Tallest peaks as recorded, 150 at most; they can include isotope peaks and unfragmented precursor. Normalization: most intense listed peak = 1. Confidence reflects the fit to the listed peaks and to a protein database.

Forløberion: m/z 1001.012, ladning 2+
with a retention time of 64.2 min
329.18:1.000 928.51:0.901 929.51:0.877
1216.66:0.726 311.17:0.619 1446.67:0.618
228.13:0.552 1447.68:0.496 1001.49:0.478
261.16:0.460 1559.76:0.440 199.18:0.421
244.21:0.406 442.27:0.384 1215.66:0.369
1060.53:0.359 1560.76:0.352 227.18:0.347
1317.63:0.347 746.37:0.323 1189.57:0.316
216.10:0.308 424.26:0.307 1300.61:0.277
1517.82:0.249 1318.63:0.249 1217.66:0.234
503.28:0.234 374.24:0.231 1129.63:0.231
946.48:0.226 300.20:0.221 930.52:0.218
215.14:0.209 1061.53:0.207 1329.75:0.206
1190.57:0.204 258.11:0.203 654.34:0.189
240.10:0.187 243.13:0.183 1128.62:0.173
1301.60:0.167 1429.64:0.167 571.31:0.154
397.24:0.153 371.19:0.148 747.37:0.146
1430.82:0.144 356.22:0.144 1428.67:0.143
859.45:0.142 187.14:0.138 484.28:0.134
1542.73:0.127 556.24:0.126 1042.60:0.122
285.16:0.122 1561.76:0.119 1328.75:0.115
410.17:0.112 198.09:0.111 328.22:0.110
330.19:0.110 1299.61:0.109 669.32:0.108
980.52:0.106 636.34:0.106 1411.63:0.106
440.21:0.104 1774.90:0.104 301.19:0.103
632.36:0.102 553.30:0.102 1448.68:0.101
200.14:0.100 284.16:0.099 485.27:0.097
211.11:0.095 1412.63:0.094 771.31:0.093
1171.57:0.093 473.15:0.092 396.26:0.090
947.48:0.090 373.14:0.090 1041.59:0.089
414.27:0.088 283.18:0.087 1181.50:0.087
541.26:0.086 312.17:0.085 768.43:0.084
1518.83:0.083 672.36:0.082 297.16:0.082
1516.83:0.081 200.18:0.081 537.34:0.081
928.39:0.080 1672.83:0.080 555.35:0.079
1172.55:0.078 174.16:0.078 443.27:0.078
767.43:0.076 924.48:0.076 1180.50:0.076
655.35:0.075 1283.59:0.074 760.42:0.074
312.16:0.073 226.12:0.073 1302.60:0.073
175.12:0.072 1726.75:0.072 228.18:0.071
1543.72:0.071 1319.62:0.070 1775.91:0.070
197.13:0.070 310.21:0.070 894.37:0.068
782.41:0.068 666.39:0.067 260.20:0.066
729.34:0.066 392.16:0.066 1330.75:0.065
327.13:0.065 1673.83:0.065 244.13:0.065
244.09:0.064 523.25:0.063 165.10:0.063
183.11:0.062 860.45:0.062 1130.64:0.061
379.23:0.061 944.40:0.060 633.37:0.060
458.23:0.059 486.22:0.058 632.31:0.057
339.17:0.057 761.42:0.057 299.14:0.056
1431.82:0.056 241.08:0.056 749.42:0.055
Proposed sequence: INTLLEQENSLNEEINK
Probability: 99%
Elemental formula: C84H141N23O33 | Cleavages seen: 13 of 16 | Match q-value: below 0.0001 | Protein: Uncharacterized protein (EHI_131060, C4LXH4) | Neutral mass: 2000.009 Da
Peaks accounted for: 187.14: internal-TL-CO | 197.13: internal-TL-H2O | 198.09: internal-NT-H2O | 199.18: internal-LL-CO | 200.14: a2 | 200.18: internal-LL-CO 13C | 211.11: b2-NH3 | 215.14: internal-TL | 216.10: internal-NT | 227.18: internal-LL | 228.13: b2 | 228.18: internal-LL 13C | 240.10: internal-EQ-H2O | 243.13: internal-LE | 244.09: internal-EN | 244.13: y2-NH3 | 258.11: internal-EQ | 261.16: y2 | 301.19: a3 | 310.21: internal-TLL-H2O | 311.17: b3-H2O | 312.16: b3-NH3 | 312.17: b3-H2O 13C | 328.22: internal-TLL | 329.18: b3 | 330.19: b3 13C | 356.22: internal-LLE | 371.19: internal-LEQ | 373.14: internal-NEE | 374.24: y3 | 414.27: a4 | 424.26: b4-H2O | 442.27: b4 | 443.27: b4 13C | 484.28: internal-LLEQ | 485.27: y4-H2O | 486.22: internal-LNEE | 503.28: y4 | 537.34: b5-H2O | 555.35: b5 | 666.39: b6-H2O | 729.34: y6-NH3 | 746.37: y6 | 747.37: y6 13C | 859.45: y7 | 860.45: y7 13C | 946.48: y8 | 947.48: y8 13C | 1060.53: y9 | 1061.53: y9 13C | 1171.57: y10-H2O | 1172.55: y10-NH3 | 1189.57: y10 | 1190.57: y10 13C | 1299.61: y11-H2O | 1300.61: y11-NH3 | 1301.60: y11-NH3 13C | 1302.60: y11-NH3 13C2 | 1317.63: y11 | 1318.63: y11 13C | 1428.67: y12-H2O | 1429.64: y12-NH3 | 1446.67: y12 | 1447.68: y12 13C | 1448.68: y12 13C2 | 1542.73: y13-NH3 | 1543.72: y13-NH3 13C | 1559.76: y13 | 1560.76: y13 13C | 1561.76: y13 13C2 | 1672.83: y14 | 1673.83: y14 13C

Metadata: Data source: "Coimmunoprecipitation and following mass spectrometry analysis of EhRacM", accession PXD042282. Organism of origin: Entamoeba histolytica HM-1:IMSS. Protein digestion was performed with trypsin. Spectra from Orbitrap Fusion Lumos.